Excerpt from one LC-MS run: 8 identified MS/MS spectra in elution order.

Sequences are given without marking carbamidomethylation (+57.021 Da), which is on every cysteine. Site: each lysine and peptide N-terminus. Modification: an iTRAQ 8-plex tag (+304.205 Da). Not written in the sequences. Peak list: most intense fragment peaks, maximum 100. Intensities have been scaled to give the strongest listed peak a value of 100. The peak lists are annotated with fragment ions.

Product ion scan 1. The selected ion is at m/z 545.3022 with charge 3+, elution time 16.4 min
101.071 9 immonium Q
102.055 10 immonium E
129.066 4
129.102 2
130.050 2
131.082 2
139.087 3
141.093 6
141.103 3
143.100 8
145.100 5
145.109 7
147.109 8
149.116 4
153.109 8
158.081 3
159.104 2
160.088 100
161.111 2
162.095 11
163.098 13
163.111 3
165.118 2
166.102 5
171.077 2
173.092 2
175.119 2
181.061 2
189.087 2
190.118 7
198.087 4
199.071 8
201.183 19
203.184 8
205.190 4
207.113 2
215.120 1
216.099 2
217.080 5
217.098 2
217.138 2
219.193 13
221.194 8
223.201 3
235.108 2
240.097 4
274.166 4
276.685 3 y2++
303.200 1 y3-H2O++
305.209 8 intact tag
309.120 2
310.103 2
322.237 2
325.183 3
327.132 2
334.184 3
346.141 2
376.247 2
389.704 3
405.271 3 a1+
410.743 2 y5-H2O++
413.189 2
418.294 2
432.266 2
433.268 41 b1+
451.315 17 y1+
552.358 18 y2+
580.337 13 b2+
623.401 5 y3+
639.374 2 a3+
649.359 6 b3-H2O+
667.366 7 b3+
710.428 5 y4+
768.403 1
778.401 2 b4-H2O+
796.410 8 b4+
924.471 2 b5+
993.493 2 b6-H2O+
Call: QFSEQSATK
Confidence in the match: 99%
Backbone bonds with an ion: 8 of 8
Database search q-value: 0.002

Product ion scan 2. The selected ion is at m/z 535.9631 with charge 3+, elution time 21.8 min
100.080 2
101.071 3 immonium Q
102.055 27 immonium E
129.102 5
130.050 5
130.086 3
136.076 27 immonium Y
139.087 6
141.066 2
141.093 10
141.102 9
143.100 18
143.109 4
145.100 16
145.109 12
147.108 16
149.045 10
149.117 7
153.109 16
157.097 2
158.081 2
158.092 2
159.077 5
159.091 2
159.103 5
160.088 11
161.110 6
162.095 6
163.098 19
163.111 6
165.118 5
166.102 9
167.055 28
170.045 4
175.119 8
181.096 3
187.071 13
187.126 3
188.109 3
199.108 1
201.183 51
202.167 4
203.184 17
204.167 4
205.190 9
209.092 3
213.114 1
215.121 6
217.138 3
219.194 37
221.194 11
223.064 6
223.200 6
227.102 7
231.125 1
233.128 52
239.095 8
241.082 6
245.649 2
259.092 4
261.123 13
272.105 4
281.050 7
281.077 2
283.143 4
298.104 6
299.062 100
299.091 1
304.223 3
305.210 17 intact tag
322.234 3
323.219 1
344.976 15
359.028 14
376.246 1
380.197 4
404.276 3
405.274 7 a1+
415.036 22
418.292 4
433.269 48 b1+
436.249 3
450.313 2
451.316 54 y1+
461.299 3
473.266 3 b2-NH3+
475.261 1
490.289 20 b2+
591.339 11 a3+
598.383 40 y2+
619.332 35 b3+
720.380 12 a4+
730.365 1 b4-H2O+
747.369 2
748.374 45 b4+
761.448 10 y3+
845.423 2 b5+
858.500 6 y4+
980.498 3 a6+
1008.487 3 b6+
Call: QGEEPYFK
Confidence in the match: 98%
Backbone bonds with an ion: 7 of 7
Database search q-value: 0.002

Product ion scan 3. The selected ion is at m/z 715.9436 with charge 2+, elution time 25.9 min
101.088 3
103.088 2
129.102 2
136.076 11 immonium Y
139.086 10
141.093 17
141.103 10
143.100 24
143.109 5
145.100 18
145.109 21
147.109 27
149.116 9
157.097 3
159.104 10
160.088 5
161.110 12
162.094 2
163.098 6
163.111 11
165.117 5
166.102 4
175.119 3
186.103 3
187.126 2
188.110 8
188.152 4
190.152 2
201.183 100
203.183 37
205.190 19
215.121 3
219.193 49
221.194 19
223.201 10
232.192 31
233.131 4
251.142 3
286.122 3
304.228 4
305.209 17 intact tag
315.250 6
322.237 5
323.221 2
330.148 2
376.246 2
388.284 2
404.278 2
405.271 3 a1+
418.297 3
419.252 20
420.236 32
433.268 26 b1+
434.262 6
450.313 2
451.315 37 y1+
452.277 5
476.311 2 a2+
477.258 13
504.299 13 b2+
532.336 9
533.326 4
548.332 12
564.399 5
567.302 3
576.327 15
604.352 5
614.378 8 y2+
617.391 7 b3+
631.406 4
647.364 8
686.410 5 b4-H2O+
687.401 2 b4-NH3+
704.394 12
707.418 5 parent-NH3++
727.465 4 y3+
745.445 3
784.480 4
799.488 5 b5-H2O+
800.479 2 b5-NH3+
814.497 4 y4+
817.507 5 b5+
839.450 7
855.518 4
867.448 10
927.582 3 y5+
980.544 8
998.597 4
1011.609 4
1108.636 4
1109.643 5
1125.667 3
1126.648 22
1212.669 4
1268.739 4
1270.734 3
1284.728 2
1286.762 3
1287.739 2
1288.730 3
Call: QALSLYK
Confidence in the match: 85%
Backbone bonds with an ion: 6 of 6
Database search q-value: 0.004

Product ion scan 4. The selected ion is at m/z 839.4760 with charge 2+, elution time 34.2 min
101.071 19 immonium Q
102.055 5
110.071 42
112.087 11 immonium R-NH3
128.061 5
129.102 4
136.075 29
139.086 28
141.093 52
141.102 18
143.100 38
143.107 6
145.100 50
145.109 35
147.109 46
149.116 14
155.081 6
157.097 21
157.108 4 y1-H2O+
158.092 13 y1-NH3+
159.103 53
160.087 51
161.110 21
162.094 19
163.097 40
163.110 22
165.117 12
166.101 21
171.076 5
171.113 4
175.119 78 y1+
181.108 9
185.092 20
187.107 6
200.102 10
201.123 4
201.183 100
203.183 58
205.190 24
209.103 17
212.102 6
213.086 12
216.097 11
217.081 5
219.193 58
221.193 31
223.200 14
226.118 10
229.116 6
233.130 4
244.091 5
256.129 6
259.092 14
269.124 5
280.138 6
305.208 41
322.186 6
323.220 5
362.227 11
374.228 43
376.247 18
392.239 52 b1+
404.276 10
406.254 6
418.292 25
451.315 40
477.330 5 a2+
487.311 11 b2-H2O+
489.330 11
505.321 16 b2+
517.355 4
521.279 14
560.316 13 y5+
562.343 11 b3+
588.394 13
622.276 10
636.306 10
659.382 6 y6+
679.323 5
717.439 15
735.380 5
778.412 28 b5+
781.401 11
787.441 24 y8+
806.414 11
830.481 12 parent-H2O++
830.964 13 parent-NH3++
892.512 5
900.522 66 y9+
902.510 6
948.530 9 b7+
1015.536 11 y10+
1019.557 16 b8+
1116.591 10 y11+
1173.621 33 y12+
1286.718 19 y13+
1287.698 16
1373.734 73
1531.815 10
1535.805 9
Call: SLGTDIGAVAQSVR
Confidence in the match: 98%
Backbone bonds with an ion: 10 of 13
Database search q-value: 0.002

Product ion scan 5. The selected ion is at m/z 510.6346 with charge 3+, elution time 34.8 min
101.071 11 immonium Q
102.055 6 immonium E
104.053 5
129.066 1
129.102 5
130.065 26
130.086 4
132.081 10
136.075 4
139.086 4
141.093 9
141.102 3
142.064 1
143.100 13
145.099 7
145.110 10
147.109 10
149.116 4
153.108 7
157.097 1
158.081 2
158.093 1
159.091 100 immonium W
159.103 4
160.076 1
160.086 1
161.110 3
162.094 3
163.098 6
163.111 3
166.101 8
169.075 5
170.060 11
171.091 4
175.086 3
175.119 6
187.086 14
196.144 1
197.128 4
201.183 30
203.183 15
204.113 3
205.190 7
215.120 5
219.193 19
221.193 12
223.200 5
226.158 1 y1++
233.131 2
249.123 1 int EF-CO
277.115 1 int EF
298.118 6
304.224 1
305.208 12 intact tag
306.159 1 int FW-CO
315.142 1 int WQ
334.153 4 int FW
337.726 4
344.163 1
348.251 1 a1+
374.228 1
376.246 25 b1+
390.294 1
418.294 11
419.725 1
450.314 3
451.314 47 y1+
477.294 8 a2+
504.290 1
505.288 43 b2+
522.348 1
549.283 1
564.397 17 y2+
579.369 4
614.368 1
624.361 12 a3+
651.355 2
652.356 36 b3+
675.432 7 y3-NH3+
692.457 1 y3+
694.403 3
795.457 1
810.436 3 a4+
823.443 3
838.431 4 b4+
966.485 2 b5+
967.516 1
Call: AEFWQLK
Confidence in the match: 90%
Backbone bonds with an ion: 6 of 6
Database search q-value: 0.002

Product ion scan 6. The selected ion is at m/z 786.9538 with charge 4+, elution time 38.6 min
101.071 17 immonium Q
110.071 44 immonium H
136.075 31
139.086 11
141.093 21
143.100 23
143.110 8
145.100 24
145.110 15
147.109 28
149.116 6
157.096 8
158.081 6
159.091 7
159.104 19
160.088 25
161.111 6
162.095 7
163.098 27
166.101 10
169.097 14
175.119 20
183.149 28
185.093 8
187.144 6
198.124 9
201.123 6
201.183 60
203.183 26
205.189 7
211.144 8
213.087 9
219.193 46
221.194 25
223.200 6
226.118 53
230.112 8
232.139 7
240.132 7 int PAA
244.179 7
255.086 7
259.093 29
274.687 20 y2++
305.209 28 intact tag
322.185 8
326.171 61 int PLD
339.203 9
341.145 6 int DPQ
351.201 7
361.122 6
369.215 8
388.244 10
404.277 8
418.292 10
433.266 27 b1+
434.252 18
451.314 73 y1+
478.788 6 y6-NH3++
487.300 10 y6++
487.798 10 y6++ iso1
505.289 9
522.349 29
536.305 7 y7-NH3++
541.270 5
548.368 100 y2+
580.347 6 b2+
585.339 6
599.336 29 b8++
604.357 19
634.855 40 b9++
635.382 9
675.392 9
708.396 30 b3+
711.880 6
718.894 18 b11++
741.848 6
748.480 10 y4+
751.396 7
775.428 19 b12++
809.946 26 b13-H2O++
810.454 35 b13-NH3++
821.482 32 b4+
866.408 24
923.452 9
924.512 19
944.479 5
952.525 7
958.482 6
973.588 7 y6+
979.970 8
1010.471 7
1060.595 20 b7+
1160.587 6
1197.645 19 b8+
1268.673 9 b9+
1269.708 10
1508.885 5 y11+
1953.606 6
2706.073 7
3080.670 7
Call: QFQIPAAHAPALSPLPLDPQLSPK
Confidence in the match: 99%
Backbone bonds with an ion: 14 of 23
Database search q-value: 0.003

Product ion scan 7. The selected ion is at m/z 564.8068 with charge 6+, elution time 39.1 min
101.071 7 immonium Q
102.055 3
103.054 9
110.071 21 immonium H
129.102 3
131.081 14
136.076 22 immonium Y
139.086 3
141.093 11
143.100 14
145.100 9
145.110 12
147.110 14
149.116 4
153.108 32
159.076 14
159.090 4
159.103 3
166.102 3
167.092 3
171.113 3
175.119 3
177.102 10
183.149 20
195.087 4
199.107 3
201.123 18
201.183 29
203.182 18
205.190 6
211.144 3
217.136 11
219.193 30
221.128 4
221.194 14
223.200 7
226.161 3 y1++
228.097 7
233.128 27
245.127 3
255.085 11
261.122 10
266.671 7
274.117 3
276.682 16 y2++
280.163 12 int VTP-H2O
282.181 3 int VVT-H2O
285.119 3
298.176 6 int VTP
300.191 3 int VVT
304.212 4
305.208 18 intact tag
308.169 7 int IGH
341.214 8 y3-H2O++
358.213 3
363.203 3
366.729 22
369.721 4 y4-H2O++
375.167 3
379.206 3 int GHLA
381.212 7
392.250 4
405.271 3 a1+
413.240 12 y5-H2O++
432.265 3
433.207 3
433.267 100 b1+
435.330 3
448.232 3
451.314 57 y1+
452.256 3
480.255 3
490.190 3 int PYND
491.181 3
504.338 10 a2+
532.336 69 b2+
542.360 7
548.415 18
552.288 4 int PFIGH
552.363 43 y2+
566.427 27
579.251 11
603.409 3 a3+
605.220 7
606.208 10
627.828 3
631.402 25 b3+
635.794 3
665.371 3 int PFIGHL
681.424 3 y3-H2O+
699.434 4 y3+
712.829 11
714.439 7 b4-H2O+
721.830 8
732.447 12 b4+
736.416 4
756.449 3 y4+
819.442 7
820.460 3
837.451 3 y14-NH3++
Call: QVVTPYNDDPFIGHLATPISASGFTK
Confidence in the match: 90%
Backbone bonds with an ion: 8 of 25
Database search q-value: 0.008

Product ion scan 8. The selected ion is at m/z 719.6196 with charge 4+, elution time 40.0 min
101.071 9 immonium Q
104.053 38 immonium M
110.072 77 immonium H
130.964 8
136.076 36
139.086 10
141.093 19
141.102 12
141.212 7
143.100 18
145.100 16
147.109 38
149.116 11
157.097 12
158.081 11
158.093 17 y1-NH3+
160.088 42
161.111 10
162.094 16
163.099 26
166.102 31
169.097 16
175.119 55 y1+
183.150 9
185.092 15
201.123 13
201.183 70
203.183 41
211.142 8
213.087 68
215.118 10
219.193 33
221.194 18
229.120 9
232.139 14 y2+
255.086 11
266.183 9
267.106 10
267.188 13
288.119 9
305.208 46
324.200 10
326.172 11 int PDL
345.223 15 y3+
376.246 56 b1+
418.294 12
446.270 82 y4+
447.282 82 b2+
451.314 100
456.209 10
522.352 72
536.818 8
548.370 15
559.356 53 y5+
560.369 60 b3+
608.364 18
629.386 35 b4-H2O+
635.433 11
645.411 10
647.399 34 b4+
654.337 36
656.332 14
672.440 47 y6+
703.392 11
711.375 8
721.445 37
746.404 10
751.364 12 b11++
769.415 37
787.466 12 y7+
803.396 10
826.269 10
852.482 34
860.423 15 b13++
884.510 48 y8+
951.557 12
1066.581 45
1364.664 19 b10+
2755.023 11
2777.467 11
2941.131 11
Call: AALSMNDLDEHFAGQSPDLLTIGR
Confidence in the match: 99%
Backbone bonds with an ion: 15 of 23
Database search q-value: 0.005

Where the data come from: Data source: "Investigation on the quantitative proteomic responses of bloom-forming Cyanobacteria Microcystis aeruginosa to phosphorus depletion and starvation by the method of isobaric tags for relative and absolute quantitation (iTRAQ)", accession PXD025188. The sample was obtained from Microcystis aeruginosa. Recorded for this sample: strain: FACHB-905; material: cells; medium: BG-11 with varied phosphorus; time: 7 days; mixed conditions: phosphorus 5.4 mg/L (2 replicates), 0.054 mg/L (3 replicates), 0 mg/L (3 replicates); fraction: SCX fraction 8. Enzyme used for proteolysis: trypsin. Spectra were acquired by HCD fragmentation; the instrument was Q Exactive HF.